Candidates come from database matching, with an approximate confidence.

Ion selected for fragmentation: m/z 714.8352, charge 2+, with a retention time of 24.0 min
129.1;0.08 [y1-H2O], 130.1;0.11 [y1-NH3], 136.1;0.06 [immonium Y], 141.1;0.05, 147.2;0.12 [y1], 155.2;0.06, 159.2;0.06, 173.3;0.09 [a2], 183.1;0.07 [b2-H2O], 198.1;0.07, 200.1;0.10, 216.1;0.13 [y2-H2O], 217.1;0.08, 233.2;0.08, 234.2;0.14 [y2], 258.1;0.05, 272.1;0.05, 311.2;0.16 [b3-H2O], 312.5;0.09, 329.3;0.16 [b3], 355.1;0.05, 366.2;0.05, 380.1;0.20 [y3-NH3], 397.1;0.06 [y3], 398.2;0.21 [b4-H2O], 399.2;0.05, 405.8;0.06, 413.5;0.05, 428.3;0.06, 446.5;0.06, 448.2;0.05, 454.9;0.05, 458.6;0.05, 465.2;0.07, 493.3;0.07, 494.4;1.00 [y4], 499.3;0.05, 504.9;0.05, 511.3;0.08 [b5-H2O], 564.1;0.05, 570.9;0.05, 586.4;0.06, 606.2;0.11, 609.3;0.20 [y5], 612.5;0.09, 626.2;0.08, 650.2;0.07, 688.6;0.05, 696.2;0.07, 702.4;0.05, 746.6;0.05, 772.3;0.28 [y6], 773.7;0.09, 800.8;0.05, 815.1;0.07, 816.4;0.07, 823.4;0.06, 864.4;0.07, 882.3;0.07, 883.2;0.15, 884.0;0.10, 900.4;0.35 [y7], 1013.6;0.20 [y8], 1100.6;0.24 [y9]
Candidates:
  EAQSIQYDPYSK, almost certain, 99%
Mods: none
Molecular formula: C63H93N15O23
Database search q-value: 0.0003
From protein: Centriolar and ciliogenesis-associated protein HYLS1 (HYLS1, Q96M11)
Taxon: Homo sapiens

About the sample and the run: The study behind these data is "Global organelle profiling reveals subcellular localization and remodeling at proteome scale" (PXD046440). The study covers Homo sapiens and Human coronavirus OC43. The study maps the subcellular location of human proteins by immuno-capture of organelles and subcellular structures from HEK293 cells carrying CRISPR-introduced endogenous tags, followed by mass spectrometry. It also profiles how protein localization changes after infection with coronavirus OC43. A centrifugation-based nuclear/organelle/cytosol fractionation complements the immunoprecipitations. Experimental condition: strain: HEK293; material: cells. Protein digestion was performed with trypsin. Setup: Orbitrap Fusion Lumos, HCD. Expect fragment mass errors of up to 0.5 m/z.